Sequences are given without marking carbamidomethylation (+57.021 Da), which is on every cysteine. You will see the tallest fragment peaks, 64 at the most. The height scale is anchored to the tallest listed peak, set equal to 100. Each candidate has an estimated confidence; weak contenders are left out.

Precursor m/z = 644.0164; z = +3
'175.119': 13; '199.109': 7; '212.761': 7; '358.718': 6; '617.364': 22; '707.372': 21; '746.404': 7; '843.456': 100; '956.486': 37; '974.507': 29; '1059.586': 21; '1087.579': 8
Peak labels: 175.119 (y1 +R); 617.364 (y5); 746.404 (y6 +E); 843.456 (y7 +P); 974.507 (b10); 1087.579 (b11 +I); 956.486 (b10-H2O)
ID: GIGRPSTFASIPETILDR
ID confidence: 90%
Mods: none
Elemental formula: C85H140N24O27
Monoisotopic mass: 1929.0320 Da
Mass error: -2.4 ppm
Matched intensity: 78%
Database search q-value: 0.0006
Neutral mass: 1929.027 Da
Order taken from the database: G1-S10, T14-D17

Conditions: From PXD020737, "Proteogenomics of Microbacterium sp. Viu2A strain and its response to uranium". The sample is from Microbacterium sp. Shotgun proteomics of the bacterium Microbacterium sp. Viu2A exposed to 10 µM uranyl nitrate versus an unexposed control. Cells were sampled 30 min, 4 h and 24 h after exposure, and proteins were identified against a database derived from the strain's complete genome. The sample: strain: Viu2A. Protein cleavage by trypsin. MS used: Q Exactive HF.